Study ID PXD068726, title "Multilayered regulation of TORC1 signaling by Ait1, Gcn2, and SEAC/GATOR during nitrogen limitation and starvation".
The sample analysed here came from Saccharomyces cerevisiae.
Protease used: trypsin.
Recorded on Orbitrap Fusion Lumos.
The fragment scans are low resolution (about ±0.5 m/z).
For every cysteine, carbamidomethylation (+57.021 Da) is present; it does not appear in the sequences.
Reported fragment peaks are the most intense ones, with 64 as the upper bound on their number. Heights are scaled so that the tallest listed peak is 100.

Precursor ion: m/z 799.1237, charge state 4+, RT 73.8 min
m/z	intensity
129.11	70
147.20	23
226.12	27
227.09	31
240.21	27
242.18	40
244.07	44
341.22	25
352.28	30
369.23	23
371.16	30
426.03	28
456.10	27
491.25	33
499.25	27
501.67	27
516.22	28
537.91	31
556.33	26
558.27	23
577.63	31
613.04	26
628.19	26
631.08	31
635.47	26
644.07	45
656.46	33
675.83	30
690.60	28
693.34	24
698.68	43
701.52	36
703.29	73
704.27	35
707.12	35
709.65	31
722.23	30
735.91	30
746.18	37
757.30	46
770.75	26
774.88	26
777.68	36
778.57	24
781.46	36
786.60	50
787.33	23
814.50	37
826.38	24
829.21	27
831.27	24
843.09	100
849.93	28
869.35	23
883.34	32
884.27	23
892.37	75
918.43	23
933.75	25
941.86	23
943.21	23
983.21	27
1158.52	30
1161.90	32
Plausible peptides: {"IQKEEEPENNTVIEGVKEES[Phospho]QPDENTK": "firm, 98%"}
Modified residues: phosphorylation on S20 | Molecular formula: C129H210N35O57P | Calculated mass: 3192.4347 Da | Precursor mass error: +9.7 ppm | Matched intensity: 36% | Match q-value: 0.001 | Measured neutral mass: 3192.466 Da | Residues whose order the peaks leave open: I1-Q2, K3-E4, P7-T11, V12-E14, G15-Q21, P22-D23, E24-T26
Fragment assignments: 129.11 (y1-H2O); 147.20 (y1); 242.18 (b2); 352.28 (y6++ or b3-H2O); 491.25 (y4); 499.25 (b4); 628.19 (b5 or y16+++); 703.29 (y6); 704.27 (y6 isotope); 757.30 (b6); 770.75 (y13++); 774.88 (parent-H3PO4++++); 826.38 (a7 or y14-H2O++); 831.27 (y7 or b21+++); 843.09 (y15-H3PO4++); 892.37 (y15++ or y16-H3PO4++); 941.86 (y16++); 943.21 (y17-H3PO4++); 1158.52 (y10-H3PO4)